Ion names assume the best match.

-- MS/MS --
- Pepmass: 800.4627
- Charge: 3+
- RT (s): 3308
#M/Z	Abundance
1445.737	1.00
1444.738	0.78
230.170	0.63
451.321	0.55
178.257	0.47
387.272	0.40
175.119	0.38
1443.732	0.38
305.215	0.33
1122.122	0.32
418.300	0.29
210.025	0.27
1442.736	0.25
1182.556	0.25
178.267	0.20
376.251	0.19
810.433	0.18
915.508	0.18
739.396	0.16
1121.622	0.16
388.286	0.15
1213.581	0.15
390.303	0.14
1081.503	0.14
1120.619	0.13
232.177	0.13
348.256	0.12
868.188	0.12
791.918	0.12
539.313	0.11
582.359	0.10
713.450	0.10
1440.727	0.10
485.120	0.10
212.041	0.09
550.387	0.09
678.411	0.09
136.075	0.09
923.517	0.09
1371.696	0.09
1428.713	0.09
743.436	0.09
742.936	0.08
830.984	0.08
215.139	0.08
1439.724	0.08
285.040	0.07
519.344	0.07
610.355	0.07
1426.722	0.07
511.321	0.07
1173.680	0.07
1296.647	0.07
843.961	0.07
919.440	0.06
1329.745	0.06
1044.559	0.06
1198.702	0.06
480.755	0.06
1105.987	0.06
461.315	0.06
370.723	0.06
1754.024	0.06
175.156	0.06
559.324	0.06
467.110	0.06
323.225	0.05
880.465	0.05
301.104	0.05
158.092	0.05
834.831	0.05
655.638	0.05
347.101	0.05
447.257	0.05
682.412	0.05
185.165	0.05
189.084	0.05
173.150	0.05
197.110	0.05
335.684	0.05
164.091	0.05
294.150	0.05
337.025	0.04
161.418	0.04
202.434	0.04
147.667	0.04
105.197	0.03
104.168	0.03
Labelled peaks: 451.321 (y1 +K[TMTpro]), 550.387 (y2 +V), 713.450 (y3 +Y), 915.508 (y5 +N[Deamidated]S), 1044.559 (y6 +E), 830.984 (y9++ +ALK[TMTpro]), 376.251 (b1 +[TMTpro]-A), 539.313 (b2 +Y), 610.355 (b3 +A), 739.396 (b4 +E), 810.433 (b5 +A), 923.517 (b6 +L), 678.411 (b7++ +K[TMTpro]), 742.936 (b8++ +E), 843.961 (b10++ +N[Deamidated]S), 791.918 (b9-NH3++), 348.256 (a1), 511.321 (a2), 582.359 (a3), 136.075 (immonium Y), 305.215 (cleaved tag), 743.436 (b8++ isotope)
Sequence: [TMTpro]-AYAEALK[TMTpro]EN[Deamidated]SYVK[TMTpro]
Confidence: probable
Other possibilities: none in contention
Molecular formula: C91[13C]21H178N18[15N]6O32
Error: +4.0 ppm
Matched intensity: 25%
Bond coverage: 11 of 12
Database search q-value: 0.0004
Protein's organism: Mus musculus
Observed mass: 2398.366 Da
Stretches of unproven order: N9-S10

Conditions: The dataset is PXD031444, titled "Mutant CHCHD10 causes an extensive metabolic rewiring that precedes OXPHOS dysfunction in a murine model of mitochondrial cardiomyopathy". Organism(s): Mus musculus. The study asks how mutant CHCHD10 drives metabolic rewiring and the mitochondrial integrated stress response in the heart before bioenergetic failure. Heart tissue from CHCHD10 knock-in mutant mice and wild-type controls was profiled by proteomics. Sample details: material: heart. Proteolytic enzyme: trypsin. Mass spectrometer: Orbitrap Fusion Lumos. Fragmentation method: HCD.